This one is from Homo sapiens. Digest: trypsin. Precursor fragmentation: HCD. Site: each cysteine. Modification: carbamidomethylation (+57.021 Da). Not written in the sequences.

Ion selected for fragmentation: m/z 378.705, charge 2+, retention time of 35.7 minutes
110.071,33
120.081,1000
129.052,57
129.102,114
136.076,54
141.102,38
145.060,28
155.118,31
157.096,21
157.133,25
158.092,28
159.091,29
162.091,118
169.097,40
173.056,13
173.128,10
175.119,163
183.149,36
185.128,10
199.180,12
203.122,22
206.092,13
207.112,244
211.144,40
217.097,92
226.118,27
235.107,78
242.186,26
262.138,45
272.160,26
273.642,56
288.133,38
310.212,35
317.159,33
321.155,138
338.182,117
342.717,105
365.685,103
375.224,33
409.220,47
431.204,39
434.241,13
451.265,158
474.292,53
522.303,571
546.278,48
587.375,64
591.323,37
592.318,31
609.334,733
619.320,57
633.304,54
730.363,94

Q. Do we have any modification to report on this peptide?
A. None to report.

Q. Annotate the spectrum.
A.
mz,ion
175.119,y1+ +R
338.182,y2+ +Y
451.265,y3+ +I
522.303,y4+ +A
609.334,y5+ +S
235.107,b2+ +FS
158.092,y1-NH3+
321.155,y2-NH3+
434.241,y3-NH3+
591.323,y5-H2O+
217.097,b2-H2O+
288.133,b3-H2O+
207.112,a2+
157.133,int. AI-CO
185.128,int. AI
272.160,int. SAI
120.081,Imm-F
136.076,Imm-Y

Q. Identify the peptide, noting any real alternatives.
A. FSAIYR
Probability: 99%

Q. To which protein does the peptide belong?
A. Dedicator of cytokinesis protein 9 (DOCK9, Q9BZ29), residues 546 to 551.

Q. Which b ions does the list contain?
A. b2.